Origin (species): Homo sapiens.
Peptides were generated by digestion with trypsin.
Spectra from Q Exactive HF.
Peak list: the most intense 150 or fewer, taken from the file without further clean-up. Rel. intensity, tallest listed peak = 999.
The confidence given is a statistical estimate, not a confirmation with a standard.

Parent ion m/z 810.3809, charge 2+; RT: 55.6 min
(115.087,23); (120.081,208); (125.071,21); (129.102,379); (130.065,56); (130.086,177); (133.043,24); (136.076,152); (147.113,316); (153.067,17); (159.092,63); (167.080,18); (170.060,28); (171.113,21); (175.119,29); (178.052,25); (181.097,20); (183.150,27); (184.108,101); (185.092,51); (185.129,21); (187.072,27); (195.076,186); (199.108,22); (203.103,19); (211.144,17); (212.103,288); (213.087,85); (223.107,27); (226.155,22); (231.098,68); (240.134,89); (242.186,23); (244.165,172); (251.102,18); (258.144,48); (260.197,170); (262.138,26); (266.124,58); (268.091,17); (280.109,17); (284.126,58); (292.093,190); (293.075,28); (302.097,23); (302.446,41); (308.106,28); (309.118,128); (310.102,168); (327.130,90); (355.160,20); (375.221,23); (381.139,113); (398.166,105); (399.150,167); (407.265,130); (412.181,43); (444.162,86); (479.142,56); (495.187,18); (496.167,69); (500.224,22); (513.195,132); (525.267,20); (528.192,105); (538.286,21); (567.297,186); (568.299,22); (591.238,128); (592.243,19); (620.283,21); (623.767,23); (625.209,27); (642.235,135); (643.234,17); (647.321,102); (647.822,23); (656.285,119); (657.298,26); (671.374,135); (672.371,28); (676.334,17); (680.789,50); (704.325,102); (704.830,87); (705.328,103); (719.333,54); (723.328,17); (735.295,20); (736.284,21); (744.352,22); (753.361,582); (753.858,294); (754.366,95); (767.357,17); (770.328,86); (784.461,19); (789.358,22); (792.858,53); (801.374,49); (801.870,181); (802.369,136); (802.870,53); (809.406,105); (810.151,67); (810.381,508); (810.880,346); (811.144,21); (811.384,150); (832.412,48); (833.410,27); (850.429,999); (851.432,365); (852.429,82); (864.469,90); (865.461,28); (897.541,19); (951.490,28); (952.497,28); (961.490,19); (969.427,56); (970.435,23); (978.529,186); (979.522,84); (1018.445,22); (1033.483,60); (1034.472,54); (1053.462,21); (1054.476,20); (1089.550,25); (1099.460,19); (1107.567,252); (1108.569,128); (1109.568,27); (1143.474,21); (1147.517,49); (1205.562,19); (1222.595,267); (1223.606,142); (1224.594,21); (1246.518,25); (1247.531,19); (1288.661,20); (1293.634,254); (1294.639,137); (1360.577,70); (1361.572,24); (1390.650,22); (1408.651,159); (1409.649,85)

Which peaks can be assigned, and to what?
147.113 [y1] | 260.197 [y2] | 407.265 [y3] | 567.297 [y4] | 850.429 [y6] | 978.529 [y7] | 1107.567 [y8] | 1222.595 [y9] | 1293.634 [y10] | 647.321 [y10++] | 1408.651 [y11] | 212.103 [b2] | 327.130 [b3] | 398.166 [b4] | 513.195 [b5] | 642.235 [b6] | 770.328 [b7] | 1053.462 [b9] | 1360.577 [b11] | 680.789 [b11++] | 129.102 [y1-H2O] | 130.086 [y1-NH3] | 242.186 [y2-H2O] | 961.490 [y7-NH3] | 1089.550 [y8-H2O] | 1205.562 [y9-NH3] | 1390.650 [y11-H2O] | 744.352 [y12-H2O++] | 195.076 [b2-NH3] | 309.118 [b3-H2O] | 310.102 [b3-NH3] | 381.139 [b4-NH3] | 495.187 [b5-H2O] | 496.167 [b5-NH3] | 625.209 [b6-NH3] | 184.108 [a2] | 801.374 [precursor-H2O++] | 801.870 [precursor-NH3++] | 810.381 [precursor++] | 185.092 [internal-PD-CO] | 187.072 [internal-DA] | 213.087 [internal-PD] | 226.155 [internal-KP] | 240.134 [internal-EK-H2O] | 258.144 [internal-EK] | 280.109 [internal-C(cam)F-CO] | 284.126 [internal-PDA] | 302.097 [internal-DAD] | 308.106 [internal-C(cam)F] | 399.150 [internal-PDAD] | 528.192 [internal-PDADE] | 591.238 [internal-PWC(cam)F] | 656.285 [internal-PDADEK] | 704.325 [internal-PWC(cam)FI] | 120.081 [imm F] | 133.043 [imm C(cam)] | 159.092 [imm W] | 568.299 [y4 13C] | 592.243 [internal-PWC(cam)F 13C] | 643.234 [b6 13C] | 647.822 [y10++ 13C] | 802.369 [precursor-NH3++ 13C] | 802.870 [precursor-NH3++ 13C2] | 810.880 [precursor++ 13C] | 811.384 [precursor++ 13C2] | 851.432 [y6 13C] | 852.429 [y6 13C2] | 1108.569 [y8 13C] | 1109.568 [y8 13C2] | 1223.606 [y9 13C] | 1294.639 [y10 13C] | 1361.572 [b11 13C] | 1409.649 [y11 13C]

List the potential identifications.
1) NPDADEKPWC(cam)FIK - 0.99

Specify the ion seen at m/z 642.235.
The peak at m/z 642.235 is b6: the first 6 residues (NPDADE), charge 1+.